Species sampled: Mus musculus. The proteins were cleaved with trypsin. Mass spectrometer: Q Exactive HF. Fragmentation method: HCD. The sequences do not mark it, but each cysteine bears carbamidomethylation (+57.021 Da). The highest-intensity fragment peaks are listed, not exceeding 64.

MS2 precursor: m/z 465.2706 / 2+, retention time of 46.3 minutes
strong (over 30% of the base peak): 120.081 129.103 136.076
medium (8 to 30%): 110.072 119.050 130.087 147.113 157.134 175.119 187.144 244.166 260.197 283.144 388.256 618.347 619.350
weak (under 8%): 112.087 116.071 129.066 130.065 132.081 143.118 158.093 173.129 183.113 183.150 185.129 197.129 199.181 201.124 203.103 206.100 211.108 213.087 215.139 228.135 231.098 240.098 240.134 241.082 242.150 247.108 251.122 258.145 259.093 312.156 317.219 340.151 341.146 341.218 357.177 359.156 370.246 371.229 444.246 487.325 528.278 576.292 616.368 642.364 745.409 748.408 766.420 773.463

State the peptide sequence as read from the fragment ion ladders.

Precursor m/z 465.2706 at 2+ works out to 928.527 Da neutral mass.

y ions read from the C-terminal end; the starting point is water plus a proton (19.018):
y1 147.113: +128.095 = K
y2 260.197: +113.084 = L/I
y3 388.256: +128.059 = Q
y4 487.325: +99.069 = V
y5 616.368: +129.043 = E
y6 745.409: +129.041 = E
What remains between the final y ion and the whole peptide (MH+)? 184.12 = a gap that fits A + L/I (order open)

What the steps support is (184.12 Da)EEVQLK; they leave the rest open. Any L could be I.

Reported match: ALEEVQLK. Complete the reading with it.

Gap 184.12 -> AL (184.121)
Calculated mass 928.523 Da; observed 928.527 Da.

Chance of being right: 0.99
Peaks accounted for:
mz,ion
129.103,y1-18
130.087,y1-17
147.113,y1
157.134,a2
185.129,b2
244.166,y4^2
260.197,y2
341.218,internal VQL
357.177,internal EVQ
370.246,y3-18
371.229,y3-17
388.256,y3
487.325,y4
616.368,y5
745.409,y6